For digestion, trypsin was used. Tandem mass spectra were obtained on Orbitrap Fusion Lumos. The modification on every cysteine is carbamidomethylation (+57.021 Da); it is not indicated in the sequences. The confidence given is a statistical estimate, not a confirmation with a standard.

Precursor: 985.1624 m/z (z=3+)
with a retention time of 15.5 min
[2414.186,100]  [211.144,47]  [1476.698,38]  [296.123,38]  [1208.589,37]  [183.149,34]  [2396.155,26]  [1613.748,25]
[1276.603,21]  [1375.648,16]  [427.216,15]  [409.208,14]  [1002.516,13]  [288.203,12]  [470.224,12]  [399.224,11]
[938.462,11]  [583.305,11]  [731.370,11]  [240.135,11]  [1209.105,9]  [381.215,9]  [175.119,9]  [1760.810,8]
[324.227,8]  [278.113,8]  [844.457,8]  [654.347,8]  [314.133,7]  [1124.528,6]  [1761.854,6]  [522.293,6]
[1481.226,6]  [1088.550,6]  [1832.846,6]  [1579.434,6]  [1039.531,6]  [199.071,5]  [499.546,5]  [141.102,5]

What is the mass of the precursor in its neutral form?
The m/z less the proton mass (1.00728), all multiplied by 3, is 2952.465 Da.

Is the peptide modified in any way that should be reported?
Nope.

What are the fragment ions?
175.119 = y1 +R; 288.203 = y2 +L; 731.370 = y6; 844.457 = y7 +L; 1002.516 = y9 +SA; 1276.603 = y11 +NC; 1375.648 = y12 +V; 1476.698 = y13 +T; 1613.748 = y14 +H; 1760.810 = y15 +F; 2414.186 = y22; 314.133 = b3 +ESP; 427.216 = b4 +L; 2396.155 = y22-H2O; 199.071 = b2-H2O; 296.123 = b3-H2O; 409.208 = b4-H2O; 522.293 = b5-H2O; 399.224 = a4; 183.149 = int. PL-CO; 211.144 = int. PL; 240.135 = int. PAA; 324.227 = int. PLL; 470.224 = int. PAATE; 583.305 = int. PAATEL

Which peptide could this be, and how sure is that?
{"ESPLLPAATELAFHTVNCSALNAEELR": 0.99}

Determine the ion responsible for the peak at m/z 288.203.
Identity of m/z 288.203: y2 - the last 2 residues (LR), charge 1+.

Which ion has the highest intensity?
The peak at m/z 2414.186 is the ion y22, which here means the last 22 residues (PAATELAFHTVNCSALNAEELR), charge 1+.

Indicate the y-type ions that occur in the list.
y1, y2, y6, y7, y9, y11, y12, y13, y14, y15 and y22.

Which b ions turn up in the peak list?
b3 and b4.